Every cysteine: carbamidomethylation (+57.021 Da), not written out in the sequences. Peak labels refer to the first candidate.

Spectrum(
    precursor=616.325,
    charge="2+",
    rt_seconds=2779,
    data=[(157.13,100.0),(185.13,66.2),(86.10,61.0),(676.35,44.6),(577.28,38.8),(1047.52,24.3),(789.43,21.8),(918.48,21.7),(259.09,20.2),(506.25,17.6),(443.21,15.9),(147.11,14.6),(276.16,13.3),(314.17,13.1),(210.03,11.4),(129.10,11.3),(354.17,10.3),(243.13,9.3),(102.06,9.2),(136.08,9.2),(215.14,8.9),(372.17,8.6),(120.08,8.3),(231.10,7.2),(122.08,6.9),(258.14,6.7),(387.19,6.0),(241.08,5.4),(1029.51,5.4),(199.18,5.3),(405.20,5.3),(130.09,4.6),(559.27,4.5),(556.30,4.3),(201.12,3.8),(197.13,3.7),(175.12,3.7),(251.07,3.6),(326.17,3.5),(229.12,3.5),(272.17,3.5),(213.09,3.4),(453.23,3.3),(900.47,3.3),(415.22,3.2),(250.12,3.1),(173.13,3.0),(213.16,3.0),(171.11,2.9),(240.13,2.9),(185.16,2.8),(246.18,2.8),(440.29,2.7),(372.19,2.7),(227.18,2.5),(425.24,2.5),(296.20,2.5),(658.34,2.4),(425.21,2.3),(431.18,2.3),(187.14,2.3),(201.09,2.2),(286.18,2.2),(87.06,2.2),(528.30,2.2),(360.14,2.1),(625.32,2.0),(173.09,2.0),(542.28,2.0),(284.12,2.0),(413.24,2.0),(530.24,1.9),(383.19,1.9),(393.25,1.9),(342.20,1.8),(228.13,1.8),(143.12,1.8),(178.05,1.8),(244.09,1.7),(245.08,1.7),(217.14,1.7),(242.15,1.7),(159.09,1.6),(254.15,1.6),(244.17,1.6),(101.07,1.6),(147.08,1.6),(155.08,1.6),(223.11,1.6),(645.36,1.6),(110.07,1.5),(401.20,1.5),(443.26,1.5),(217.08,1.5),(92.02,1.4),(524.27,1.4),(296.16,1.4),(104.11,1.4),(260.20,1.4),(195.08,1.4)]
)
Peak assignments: 147.11 [y_1], 276.16 [y_2], 405.20 [y_3], 506.25 [y_4], 577.28 [y_5], 676.35 [y_6], 789.43 [y_7], 918.48 [y_8], 1047.52 [y_9], 524.27 [y_9++], 185.13 [b_2], 314.17 [b_3], 443.21 [b_4], 556.30 [b_5], 129.10 [y_1-H2O], 130.09 [y_1-NH3], 258.14 [y_2-H2O], 387.19 [y_3-H2O], 559.27 [y_5-H2O], 658.34 [y_6-H2O], 900.47 [y_8-H2O], 1029.51 [y_9-H2O], 296.16 [b_3-H2O], 425.21 [b_4-H2O], 157.13 [a_2], 286.18 [a_3], 415.22 [a_4], 528.30 [a_5], 143.12 [int. VA-CO], 155.08 [int. AT-H2O], 171.11 [int. VA], 173.09 [int. AT], 185.16 [int. IV-CO], 213.09 [int. TE-H2O], 213.16 [int. IV], 215.14 [int. LE-CO], 231.10 [int. TE], 241.08 [int. EE-H2O], 243.13 [int. LE], 259.09 [int. EE], 342.20 [int. EIV], 360.14 [int. TEE], 401.20 [int. VATE], 413.24 [int. EIVA], 431.18 [int. ATEE], 86.10 [Imm-L/I], 102.06 [Imm-E]
Best hit: ALEEIVATEEK
Assignment confidence: confident, 99%
Molecular formula: C53H90N12O21
Monoisotopic mass: 1230.6343 Da
Measured neutral mass: 1230.635 Da
Stretches of unproven order: A1-L2

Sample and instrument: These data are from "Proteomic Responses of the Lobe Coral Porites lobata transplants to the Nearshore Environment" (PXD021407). Material from Porites lobata was analysed. Experimental condition: material: coral fragment; extract: host S9 post-mitochondrial protein fraction, tryptic digest. The digest was prepared with trypsin. The instrument was Q Exactive, and the fragmentation method was HCD.